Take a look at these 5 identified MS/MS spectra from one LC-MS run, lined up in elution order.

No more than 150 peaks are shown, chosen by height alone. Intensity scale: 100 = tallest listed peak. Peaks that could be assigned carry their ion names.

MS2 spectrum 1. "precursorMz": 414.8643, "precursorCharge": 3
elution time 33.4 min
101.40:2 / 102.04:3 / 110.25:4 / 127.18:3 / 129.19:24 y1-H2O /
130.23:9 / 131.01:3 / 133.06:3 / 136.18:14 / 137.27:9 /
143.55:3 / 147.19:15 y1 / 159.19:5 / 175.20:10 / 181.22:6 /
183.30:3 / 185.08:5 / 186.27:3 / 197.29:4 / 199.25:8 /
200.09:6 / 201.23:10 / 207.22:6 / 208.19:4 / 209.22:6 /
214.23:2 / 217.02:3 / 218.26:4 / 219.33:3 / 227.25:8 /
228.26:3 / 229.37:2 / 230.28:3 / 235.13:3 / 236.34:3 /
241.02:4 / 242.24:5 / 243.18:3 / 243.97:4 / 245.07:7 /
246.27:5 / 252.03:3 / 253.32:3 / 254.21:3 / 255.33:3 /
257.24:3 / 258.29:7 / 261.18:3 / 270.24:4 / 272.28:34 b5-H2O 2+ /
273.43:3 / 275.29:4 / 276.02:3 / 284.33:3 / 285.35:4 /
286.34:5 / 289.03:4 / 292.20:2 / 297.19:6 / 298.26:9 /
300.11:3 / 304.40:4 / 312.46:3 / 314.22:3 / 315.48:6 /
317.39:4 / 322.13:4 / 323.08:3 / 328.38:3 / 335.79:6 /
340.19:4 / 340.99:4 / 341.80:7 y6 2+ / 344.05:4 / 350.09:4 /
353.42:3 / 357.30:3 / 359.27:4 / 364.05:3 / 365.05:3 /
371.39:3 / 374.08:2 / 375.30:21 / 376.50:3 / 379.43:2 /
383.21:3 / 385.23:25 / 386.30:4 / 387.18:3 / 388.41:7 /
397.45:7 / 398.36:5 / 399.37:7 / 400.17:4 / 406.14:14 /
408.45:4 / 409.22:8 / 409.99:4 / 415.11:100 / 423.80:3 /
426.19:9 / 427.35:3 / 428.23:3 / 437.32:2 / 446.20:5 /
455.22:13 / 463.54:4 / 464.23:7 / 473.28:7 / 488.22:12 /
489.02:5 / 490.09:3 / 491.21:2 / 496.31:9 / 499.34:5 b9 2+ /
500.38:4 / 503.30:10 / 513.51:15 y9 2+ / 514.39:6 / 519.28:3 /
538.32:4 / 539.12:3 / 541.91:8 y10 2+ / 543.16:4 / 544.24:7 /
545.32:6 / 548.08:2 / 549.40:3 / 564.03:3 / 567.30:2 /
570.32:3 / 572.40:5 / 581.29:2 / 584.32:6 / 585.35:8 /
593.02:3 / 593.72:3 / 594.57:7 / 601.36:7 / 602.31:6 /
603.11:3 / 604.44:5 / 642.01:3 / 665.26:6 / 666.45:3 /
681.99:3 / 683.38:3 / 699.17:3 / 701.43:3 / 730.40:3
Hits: {"C(+57.02)GVEDHVEAVK": "confident"}
Modifications: carbamidomethylation on C1
Mass error: +0.0 ppm
Cleavages seen: 5 of 10
Observed mass: 1241.571 Da

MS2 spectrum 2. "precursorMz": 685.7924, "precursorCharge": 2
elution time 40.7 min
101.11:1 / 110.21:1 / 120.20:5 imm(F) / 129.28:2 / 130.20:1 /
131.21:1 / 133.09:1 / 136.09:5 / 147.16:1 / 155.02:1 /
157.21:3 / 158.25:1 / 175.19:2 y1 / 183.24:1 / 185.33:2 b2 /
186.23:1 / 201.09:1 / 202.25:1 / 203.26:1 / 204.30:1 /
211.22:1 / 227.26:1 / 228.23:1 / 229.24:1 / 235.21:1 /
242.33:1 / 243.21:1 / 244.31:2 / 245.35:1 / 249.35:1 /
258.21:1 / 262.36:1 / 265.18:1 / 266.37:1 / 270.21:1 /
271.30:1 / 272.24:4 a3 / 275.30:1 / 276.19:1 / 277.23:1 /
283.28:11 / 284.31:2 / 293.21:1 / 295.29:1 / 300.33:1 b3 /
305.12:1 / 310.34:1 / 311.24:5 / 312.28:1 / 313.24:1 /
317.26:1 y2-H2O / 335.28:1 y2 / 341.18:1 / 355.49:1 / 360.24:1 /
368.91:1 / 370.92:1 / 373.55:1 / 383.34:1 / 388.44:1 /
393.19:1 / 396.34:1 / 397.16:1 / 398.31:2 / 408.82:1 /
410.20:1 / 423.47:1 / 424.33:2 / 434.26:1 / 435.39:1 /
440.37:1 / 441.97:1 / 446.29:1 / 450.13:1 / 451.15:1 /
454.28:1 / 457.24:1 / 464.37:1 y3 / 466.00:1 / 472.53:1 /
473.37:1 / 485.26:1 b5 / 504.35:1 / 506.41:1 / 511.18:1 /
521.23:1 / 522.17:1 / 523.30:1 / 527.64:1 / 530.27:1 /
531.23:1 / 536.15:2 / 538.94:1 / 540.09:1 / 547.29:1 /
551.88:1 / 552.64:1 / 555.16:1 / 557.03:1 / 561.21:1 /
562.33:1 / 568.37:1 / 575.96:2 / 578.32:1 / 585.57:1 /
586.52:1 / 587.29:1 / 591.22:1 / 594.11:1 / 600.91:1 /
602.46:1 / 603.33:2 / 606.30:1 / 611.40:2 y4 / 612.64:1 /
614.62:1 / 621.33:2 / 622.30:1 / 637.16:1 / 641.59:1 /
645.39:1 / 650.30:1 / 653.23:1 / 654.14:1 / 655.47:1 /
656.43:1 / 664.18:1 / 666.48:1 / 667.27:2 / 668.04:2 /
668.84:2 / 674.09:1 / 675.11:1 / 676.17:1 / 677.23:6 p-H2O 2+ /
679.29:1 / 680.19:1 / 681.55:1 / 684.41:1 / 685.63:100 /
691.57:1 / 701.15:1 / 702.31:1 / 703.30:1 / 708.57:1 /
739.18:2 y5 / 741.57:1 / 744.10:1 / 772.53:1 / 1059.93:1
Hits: {"ALDQGFQM(+15.99)EC(+57.02)R": "confident"}
Modifications: oxidation on M8 and carbamidomethylation on C10
Mass error: -3.8 ppm
Cleavages seen: 8 of 10
Species: Mus musculus
Observed mass: 1369.570 Da

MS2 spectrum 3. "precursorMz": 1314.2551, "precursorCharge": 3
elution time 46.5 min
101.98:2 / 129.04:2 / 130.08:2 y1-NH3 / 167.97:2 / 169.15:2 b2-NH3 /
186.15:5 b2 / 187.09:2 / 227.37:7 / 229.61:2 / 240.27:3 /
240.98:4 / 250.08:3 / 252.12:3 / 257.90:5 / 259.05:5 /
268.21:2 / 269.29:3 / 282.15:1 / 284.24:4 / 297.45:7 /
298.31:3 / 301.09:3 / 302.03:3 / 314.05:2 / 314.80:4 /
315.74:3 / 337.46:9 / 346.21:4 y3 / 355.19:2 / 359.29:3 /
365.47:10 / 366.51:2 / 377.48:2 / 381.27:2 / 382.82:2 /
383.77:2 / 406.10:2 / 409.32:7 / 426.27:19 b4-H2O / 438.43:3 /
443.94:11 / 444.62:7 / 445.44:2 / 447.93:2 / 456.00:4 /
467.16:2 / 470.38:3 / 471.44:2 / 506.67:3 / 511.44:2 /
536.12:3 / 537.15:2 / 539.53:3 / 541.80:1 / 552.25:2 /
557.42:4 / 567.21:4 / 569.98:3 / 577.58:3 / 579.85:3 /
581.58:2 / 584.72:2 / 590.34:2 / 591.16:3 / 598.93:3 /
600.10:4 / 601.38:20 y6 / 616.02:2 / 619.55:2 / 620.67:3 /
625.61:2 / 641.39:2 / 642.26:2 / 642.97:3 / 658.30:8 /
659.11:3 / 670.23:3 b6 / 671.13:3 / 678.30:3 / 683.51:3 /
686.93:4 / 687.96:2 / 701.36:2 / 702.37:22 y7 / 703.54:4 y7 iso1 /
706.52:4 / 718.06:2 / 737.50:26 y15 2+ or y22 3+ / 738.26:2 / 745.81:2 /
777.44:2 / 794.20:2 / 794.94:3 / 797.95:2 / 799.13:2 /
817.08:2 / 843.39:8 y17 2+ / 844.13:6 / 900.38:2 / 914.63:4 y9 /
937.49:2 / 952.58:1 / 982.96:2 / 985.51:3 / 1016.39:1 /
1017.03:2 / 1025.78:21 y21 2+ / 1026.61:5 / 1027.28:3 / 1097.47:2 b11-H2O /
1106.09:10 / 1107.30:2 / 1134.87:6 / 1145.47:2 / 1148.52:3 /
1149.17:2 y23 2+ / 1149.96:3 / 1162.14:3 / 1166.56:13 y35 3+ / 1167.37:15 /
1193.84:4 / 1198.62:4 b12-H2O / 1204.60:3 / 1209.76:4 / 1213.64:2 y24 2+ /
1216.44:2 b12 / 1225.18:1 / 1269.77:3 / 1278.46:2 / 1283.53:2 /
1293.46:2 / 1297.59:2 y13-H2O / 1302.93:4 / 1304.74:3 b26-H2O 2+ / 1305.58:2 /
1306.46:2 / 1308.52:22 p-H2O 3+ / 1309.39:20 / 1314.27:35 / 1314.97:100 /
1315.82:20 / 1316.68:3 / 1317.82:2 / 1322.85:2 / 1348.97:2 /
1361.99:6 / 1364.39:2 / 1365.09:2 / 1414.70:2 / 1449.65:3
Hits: {"QGEEPEGATESTGNQESC(+57.02)PPGIPDTGSASRPDTPGTAQK": "fairly confident"}
Modifications: carbamidomethylation on C18
Mass error: +3.4 ppm
Cleavages seen: 12 of 38
Species: Mus musculus
Observed mass: 3939.743 Da

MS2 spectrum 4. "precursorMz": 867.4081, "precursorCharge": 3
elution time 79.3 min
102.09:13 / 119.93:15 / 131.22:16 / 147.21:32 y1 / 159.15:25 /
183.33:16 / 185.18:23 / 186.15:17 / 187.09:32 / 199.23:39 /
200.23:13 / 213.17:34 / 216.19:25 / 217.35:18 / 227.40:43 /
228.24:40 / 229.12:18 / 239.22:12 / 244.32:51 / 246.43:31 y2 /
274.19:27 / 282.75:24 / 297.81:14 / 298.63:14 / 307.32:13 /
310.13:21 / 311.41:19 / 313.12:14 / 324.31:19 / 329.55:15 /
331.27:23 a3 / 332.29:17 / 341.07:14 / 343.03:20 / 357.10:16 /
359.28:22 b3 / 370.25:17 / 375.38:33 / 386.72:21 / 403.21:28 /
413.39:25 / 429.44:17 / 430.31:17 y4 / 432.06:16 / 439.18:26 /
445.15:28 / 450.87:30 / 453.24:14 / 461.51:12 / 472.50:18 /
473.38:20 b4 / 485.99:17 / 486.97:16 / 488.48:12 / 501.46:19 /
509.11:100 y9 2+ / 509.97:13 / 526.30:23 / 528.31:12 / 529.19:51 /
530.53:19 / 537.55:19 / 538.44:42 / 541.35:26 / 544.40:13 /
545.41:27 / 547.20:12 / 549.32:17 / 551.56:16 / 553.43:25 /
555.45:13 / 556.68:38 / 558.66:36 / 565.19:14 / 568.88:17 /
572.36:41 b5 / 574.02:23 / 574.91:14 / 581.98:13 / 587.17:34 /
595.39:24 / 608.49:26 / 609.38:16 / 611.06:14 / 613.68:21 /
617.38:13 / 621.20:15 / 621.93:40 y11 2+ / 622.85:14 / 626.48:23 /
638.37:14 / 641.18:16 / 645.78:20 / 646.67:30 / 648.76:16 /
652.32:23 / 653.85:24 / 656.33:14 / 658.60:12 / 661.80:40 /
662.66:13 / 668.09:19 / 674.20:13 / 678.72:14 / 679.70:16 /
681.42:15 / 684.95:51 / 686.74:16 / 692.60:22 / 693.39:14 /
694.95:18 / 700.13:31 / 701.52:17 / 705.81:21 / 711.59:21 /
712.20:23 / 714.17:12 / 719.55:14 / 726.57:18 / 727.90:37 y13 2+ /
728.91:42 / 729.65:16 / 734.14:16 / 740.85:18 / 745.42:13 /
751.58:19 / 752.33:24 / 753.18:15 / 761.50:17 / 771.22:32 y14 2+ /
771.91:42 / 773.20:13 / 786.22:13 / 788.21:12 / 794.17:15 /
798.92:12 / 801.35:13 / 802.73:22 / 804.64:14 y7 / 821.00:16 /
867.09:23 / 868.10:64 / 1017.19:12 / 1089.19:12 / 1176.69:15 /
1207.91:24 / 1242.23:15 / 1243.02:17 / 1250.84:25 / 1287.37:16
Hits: {"NLMNVLMNESPDPEPDC(+57.02)DVLAVK": "confident"}
Modifications: carbamidomethylation on C17
Mass error: +2.2 ppm
Cleavages seen: 11 of 22
Species: Mus musculus
Observed mass: 2599.202 Da

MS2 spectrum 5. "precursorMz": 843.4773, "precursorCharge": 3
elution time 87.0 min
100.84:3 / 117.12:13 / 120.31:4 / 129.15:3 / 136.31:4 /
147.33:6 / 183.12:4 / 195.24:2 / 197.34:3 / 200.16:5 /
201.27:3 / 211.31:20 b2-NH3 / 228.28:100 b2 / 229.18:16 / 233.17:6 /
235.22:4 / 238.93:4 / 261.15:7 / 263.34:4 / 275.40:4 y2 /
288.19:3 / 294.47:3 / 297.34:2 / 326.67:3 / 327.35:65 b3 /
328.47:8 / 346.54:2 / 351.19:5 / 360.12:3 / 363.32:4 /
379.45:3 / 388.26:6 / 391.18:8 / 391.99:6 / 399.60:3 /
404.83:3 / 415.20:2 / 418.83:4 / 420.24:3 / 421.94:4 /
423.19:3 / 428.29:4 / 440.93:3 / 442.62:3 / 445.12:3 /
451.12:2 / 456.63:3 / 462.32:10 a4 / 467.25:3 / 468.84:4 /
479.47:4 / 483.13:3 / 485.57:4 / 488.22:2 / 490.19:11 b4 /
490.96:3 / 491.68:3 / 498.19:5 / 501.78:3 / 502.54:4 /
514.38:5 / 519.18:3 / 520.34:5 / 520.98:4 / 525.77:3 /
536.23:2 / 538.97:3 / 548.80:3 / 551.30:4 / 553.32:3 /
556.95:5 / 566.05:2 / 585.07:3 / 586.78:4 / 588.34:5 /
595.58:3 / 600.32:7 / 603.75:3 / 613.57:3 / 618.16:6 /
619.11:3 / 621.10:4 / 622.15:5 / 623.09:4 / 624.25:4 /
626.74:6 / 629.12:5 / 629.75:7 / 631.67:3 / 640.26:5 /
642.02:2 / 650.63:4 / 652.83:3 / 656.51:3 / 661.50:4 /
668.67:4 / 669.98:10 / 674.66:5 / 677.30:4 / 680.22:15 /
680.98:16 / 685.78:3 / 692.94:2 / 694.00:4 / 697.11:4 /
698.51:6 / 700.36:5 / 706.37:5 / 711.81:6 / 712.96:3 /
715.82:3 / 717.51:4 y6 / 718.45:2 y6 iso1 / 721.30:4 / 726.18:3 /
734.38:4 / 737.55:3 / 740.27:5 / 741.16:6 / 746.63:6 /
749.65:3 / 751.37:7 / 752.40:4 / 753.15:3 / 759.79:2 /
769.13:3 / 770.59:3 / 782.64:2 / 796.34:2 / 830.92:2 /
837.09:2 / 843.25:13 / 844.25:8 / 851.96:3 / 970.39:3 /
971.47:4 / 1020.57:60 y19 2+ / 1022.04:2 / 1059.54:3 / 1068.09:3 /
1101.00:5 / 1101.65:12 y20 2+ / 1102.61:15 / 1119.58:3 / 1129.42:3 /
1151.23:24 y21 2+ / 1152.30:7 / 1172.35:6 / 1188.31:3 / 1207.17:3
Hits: {"VQVYPPVGAMSVLTQLQESLLKK": "confident"}
Modifications: none
Mass error: +0.7 ppm
Cleavages seen: 5 of 22
Species: Mus musculus
Observed mass: 2527.410 Da

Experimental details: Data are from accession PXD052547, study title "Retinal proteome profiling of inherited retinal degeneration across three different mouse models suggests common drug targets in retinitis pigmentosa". Taxon: Mus musculus. Sample details: material: retina; genotype: RhoP23H/WT heterozygous; health: retinitis pigmentosa model (autosomal dominant). The enzyme used for digestion was trypsin. How were the spectra acquired? On Orbitrap Fusion Lumos, using HCD. The fragment scans are low resolution (about ±0.5 m/z).